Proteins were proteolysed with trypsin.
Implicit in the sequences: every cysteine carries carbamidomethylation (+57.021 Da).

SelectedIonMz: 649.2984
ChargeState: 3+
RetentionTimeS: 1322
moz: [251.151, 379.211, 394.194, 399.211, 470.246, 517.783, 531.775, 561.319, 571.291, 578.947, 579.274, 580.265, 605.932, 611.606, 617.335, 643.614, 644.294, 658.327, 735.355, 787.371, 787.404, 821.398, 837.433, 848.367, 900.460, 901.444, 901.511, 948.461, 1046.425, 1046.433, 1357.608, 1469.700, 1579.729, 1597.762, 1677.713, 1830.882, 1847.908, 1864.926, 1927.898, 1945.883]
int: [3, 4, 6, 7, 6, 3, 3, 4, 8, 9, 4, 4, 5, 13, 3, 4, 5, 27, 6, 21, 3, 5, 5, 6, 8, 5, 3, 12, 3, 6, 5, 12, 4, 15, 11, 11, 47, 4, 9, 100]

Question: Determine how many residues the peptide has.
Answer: It has 17 residues.

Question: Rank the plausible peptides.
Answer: LHQLS[Phospho]GSDQLESTAHSR, 0.90 or LHQLSGS[Phospho]DQLESTAHSR, 0.10

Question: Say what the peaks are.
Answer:
  251.151 b(2)
  379.211 b(3)
  394.194 y(7) 2+
  399.211 y(3)
  470.246 y(4)
  561.319 b(5)-H3PO4
  571.291 y(5)
  580.265 b(10) 2+
  611.606 y(16) 3+
  643.614 p-NH3 3+
  644.294 y(12) 2+
  658.327 y(6)
  735.355 y(14)-H3PO4 2+
  787.371 y(7)
  848.367 y(15) 2+
  900.460 y(8)
  948.461 b(9)-H3PO4
  1046.433 b(9)
  1469.700 y(14)-H3PO4
  1597.762 y(15)-H3PO4
  1677.713 y(15)-H2O
  1945.883 p